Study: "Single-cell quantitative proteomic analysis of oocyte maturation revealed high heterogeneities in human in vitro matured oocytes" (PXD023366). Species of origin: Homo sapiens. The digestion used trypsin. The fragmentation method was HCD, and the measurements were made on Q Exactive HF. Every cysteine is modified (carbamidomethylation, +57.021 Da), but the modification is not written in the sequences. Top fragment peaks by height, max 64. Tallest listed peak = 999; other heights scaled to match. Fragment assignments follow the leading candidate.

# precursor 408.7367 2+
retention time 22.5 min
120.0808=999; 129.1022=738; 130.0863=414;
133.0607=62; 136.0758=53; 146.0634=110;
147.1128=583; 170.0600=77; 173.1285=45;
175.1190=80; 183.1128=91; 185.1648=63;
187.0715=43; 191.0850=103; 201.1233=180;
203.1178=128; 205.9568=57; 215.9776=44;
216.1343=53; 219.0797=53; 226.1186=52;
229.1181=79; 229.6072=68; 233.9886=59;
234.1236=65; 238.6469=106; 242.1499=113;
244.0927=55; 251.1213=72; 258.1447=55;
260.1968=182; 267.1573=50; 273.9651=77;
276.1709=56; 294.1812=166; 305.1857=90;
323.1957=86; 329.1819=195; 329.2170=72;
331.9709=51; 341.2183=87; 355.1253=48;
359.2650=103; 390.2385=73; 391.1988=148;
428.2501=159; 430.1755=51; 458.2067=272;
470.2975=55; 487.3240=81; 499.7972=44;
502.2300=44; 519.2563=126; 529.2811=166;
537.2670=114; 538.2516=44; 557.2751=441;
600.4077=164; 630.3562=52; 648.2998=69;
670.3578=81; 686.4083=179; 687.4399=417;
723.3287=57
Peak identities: 147.1128 [y1 +K]; 260.1968 [y2 +I]; 359.2650 [y3 +V]; 487.3240 [y4 +Q]; 600.4077 [y5 +L]; 458.2067 [b4]; 557.2751 [b5 +V]; 670.3578 [b6 +I]; 129.1022 [y1-18]; 130.0863 [y1-17]; 470.2975 [y4-17]; 529.2811 [a5]; 341.2183 [internal LQV]
ID: M[Oxidation]S[Dehydrated]LQVIK (probable)
Modified residues: oxidation on M1 and dehydration on S2
Elemental formula: C36H65N9O10S
Calculated monoisotopic mass: 815.4575 Da
Precursor error: +1.6 ppm
Matched intensity: 38%
Bonds covered: 5 of 6
Taxon: Homo sapiens